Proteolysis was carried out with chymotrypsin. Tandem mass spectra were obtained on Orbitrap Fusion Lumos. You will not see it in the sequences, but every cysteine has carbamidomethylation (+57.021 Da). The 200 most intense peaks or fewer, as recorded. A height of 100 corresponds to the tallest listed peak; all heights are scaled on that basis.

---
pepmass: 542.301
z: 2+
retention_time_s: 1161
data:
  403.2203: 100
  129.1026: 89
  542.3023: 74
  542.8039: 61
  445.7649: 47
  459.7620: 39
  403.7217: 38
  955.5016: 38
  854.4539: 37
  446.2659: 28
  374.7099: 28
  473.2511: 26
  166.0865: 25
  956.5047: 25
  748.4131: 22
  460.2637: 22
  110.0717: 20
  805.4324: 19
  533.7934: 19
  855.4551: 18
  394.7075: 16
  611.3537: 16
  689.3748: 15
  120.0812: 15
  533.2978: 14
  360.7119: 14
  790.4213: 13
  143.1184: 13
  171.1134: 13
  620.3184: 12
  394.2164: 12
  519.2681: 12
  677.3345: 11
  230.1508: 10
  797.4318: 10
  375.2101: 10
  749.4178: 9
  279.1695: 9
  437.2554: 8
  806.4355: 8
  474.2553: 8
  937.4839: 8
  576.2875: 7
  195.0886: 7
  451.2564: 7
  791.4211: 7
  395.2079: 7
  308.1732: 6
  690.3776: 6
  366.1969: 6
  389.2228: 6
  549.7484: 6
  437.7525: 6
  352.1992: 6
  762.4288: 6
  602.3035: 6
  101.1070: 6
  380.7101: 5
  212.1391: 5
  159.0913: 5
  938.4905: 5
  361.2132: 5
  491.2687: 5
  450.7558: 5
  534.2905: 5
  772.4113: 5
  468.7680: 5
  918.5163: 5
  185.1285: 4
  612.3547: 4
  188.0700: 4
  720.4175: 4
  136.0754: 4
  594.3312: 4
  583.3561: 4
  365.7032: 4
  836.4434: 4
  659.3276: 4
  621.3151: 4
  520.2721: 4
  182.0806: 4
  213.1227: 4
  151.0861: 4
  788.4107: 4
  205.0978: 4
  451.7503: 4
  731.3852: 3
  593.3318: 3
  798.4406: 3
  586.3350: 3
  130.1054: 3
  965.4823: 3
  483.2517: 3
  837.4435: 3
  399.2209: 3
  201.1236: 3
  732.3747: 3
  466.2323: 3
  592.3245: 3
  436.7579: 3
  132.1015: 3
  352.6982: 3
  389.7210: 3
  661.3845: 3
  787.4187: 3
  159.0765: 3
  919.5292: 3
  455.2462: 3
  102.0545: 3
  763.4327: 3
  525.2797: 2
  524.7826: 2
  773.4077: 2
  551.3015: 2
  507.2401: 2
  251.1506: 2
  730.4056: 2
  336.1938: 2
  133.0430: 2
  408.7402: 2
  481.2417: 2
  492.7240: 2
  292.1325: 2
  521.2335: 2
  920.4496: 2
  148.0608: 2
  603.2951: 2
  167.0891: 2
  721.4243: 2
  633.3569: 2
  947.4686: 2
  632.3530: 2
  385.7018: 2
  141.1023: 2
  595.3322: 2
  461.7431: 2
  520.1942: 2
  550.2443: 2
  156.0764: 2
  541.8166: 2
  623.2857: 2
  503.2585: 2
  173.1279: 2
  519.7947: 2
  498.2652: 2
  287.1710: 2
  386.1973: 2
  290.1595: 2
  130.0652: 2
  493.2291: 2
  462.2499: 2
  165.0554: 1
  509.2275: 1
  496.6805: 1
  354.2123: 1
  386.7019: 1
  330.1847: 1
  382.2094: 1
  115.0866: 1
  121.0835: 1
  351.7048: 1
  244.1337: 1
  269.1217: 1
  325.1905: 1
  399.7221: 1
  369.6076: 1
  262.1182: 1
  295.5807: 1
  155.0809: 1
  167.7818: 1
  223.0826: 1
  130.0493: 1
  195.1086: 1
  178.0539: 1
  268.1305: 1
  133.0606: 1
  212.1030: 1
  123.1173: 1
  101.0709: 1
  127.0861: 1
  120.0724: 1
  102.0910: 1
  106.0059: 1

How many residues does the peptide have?
The peptide is 10 residues long.

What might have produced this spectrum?
* KTGPNLHGLF (high)

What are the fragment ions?
- 166.0865: y1 +F
- 279.1695: y2 +L
- 336.1938: y3 +G
- 473.2511: y4 +H
- 586.3350: y5 +L
- 797.4318: y7 +PN
- 399.2209: y7(2+)
- 854.4539: y8 +G
- 955.5016: y9 +T
- 230.1508: b2 +KT
- 287.1710: b3 +G
- 498.2652: b5 +PN
- 611.3537: b6 +L
- 748.4131: b7 +H
- 374.7099: b7(2+)
- 805.4324: b8 +G
- 403.2203: b8(2+)
- 918.5163: b9 +L
- 459.7620: b9(2+)
- 937.4839: y9-18
- 212.1391: b2-18
- 213.1227: b2-17
- 481.2417: b5-17
- 594.3312: b6-17
- 730.4056: b7-18
- 731.3852: b7-17
- 365.7032: b7-18(2+)
- 366.1969: b7-17(2+)
- 787.4187: b8-18
- 788.4107: b8-17
- 394.2164: b8-18(2+)
- 394.7075: b8-17(2+)
- 450.7558: b9-18(2+)
- 101.1070: a1
- 583.3561: a6
- 720.4175: a7
- 533.2978: precursor-18(2+)
- 533.7934: precursor-17(2+)
- 542.3023: precursor(2+)
- 127.0861: GP-28 internal
- 143.1184: GL-28 internal
- 155.0809: GP internal
- 159.0765: TG internal
- 171.1134: GL internal
- 195.0886: HG internal
- 212.1030: PN internal
- 251.1506: LH internal
- 308.1732: LHG internal
- 325.1905: PNL internal
- 382.2094: GPNL internal
- 462.2499: PNLH internal
- 519.2681: PNLHG internal
- 632.3530: PNLHGL internal
- 110.0717: imm H
- 120.0812: imm F
- 121.0835: imm F iso1
- 167.0891: y1 iso1
- 375.2101: b7(2+) iso1
- 395.2079: b8-17(2+) iso1
- 399.7221: y7(2+) iso1
- 403.7217: b8(2+) iso1
- 460.2637: b9(2+) iso1
- 474.2553: y4 iso1
- 520.2721: PNLHG internal iso1
- 534.2905: precursor-17(2+) iso1
- 542.8039: precursor(2+) iso1
- 595.3322: b6-17 iso1
- 612.3547: b6 iso1
- 721.4243: a7 iso1
- 749.4178: b7 iso1
- 798.4406: y7 iso1
- 806.4355: b8 iso1
- 855.4551: y8 iso1
- 938.4905: y9-18 iso1
- 956.5047: y9 iso1

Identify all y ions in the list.
y1, y2, y3, y4, y5, y7, y8 and y9.

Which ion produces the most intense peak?
The m/z 403.2203 peak is b8(2+), meaning the first 8 residues (KTGPNLHG), charge 2+.